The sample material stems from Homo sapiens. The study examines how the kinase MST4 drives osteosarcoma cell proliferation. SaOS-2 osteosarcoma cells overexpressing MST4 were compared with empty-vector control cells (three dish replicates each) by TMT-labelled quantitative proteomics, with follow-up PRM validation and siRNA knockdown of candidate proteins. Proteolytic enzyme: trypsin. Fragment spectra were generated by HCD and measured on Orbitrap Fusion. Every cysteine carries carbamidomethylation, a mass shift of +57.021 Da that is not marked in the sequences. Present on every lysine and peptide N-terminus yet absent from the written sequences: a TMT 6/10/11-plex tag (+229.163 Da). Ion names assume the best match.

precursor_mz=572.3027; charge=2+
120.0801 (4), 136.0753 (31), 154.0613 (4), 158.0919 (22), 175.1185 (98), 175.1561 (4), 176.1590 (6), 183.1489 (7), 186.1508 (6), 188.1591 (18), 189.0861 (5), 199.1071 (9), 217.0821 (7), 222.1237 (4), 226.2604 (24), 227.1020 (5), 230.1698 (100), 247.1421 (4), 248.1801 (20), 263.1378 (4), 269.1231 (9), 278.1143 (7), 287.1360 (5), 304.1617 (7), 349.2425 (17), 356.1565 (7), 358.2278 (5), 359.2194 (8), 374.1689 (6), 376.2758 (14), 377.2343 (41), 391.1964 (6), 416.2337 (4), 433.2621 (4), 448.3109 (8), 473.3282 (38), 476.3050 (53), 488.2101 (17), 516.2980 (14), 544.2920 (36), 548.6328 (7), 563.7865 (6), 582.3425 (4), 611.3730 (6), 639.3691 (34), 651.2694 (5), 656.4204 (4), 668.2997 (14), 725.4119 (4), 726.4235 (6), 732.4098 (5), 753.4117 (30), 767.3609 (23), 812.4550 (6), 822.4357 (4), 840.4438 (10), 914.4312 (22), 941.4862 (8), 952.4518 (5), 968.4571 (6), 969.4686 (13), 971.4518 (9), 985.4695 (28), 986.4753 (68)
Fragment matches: 175.1185 = y1 | 304.1617 = y2 | 391.1964 = y3 | 668.2997 = y5 | 767.3609 = y6 | 377.2343 = b1 | 476.3050 = b2 | 639.3691 = b3 | 753.4117 = b4 | 840.4438 = b5 | 158.0919 = y1-NH3 | 287.1360 = y2-NH3 | 374.1689 = y3-NH3 | 488.2101 = y4-NH3 | 651.2694 = y5-NH3 | 822.4357 = b5-H2O | 952.4518 = b6-NH3 | 349.2425 = a1 | 448.3109 = a2 | 611.3730 = a3 | 725.4119 = a4 | 563.7865 = prec-NH3^2 | 189.0861 = int SE-CO | 217.0821 = int SE | 263.1378 = int VY | 278.1143 = int YN | 120.0801 = F immonium | 136.0753 = Y immonium | 230.1698 = whole tag
Peptide matches:
  FVYNSER, 99%
Mods: only the fixed ones
Chemical formula: C49[13C]4H79N12[15N]O15
Calculated mass: 1142.5923 Da
Intensity explained: 57%
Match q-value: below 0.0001